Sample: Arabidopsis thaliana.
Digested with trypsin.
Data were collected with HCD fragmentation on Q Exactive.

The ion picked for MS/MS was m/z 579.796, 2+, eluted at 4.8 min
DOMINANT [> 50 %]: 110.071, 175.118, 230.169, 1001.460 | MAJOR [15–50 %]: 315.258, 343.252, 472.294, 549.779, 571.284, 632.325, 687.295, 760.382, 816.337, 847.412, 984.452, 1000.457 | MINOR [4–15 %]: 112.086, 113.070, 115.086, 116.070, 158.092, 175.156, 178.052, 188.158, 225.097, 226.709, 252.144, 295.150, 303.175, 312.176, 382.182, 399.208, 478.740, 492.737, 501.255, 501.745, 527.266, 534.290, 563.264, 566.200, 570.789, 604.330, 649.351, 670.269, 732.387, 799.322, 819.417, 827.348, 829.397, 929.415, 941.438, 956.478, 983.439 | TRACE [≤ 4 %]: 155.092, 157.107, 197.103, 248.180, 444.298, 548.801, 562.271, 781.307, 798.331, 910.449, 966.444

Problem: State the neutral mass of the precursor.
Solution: It comes to 1157.577 Da, via (m/z − 1.00728) × 2.

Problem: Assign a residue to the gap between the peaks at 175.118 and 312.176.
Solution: The gap comes to 137.058. The residue that fits is histidine (H), residue mass 137.059.

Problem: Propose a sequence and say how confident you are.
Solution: (tmt)-IEC(cam)QSHR
Probability correct: 0.99
Other contenders: -

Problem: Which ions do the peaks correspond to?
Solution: 110.071 -> Imm-H; 112.086 -> Imm-R-NH3; 157.107 -> y1-H2O; 158.092 -> y1-NH3; 175.118 -> y1; 197.103 -> internal SH-CO; 225.097 -> internal SH; 230.169 -> whole tag; 295.150 -> y2-NH3; 312.176 -> y2; 315.258 -> a1; 343.252 -> b1; 382.182 -> y3-NH3; 399.208 -> y3; 444.298 -> a2; 472.294 -> b2; 492.737 -> b6++; 527.266 -> y4; 570.789 -> parent-H2O++; 571.284 -> parent-NH3++; 604.330 -> a3; 632.325 -> b3; 670.269 -> y5-NH3; 687.295 -> y5; 732.387 -> a4; 760.382 -> b4; 798.331 -> y6-H2O; 816.337 -> y6; 819.417 -> a5; 829.397 -> b5-H2O; 847.412 -> b5

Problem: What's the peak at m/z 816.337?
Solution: m/z 816.337, ion y6, the last 6 residues (ECQSHR), charge 1+.

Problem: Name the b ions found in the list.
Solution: b1, b2, b3, b4, b5 and b6.

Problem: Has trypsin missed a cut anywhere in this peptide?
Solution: The peptide contains none.

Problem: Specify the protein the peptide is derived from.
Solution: Proteasome subunit alpha type-7-B (PAD2, O24616), residues 90 to 96; number of other genes with the same peptide: 4.